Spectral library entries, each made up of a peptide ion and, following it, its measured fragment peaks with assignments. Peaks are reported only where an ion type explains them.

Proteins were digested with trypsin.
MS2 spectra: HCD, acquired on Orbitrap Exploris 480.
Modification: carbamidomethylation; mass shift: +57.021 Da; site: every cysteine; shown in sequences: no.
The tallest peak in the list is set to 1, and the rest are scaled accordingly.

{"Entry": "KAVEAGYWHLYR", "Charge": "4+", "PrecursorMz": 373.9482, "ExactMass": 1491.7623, "m_z": [110.071, 136.076, 143.118, 159.092, 171.113, 175.119, 200.139, 281.197, 294.666, 299.208, 324.145, 338.182, 379.192, 387.706, 410.240, 428.250, 451.266, 469.238, 497.748, 588.325, 774.404], "rel": [0.35, 0.91, 0.12, 0.77, 0.11, 0.40, 0.14, 0.15, 0.51, 0.44, 0.14, 0.28, 0.41, 0.37, 0.19, 0.32, 0.65, 0.13, 0.30, 1.00, 0.51], "annotation": ["imm H", "imm Y", "AV-CO internal", "imm W", "AV internal", "y1", "b2", "b3-H2O", "y4^2", "b3", "WH internal", "y2", "y5-NH3^2", "y5^2", "b4-H2O", "b4", "y3", "y6^2", "y7^2", "y4", "y5"]}
P(correct): 99%

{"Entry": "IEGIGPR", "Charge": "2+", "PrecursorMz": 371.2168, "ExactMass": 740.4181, "m_z": [175.119, 215.139, 243.134, 255.146, 272.173, 300.156, 312.167, 329.193, 482.271, 499.299, 610.330, 628.341], "rel": [0.19, 0.39, 0.15, 0.09, 0.07, 0.05, 0.17, 0.15, 0.04, 1.00, 0.09, 0.65], "annotation": ["y1", "a2", "b2", "y2-NH3", "y2", "b3", "y3-NH3", "y3", "y5-NH3", "y5", "y6-H2O", "y6"]}
P(correct): 99%

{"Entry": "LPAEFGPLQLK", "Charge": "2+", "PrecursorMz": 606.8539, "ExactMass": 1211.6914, "m_z": [120.081, 129.102, 130.086, 141.102, 147.113, 169.097, 183.149, 211.144, 260.197, 298.140, 339.203, 388.255, 445.209, 550.311, 598.393, 655.414, 802.482, 931.524, 1002.561, 1099.614], "rel": [0.44, 0.63, 0.32, 0.53, 0.63, 0.68, 0.46, 0.42, 0.45, 0.55, 0.16, 0.16, 0.18, 0.65, 0.34, 0.82, 0.84, 0.64, 1.00, 0.24], "annotation": ["imm F", "y1-H2O", "y1-NH3", "PA-CO internal", "y1", "PA internal", "a2", "b2", "y2", "PAE internal", "PLQ internal", "y3", "PAEF internal", "y10^2", "y5", "y6", "y7", "y8", "y9", "y10"]}
P(correct): 99%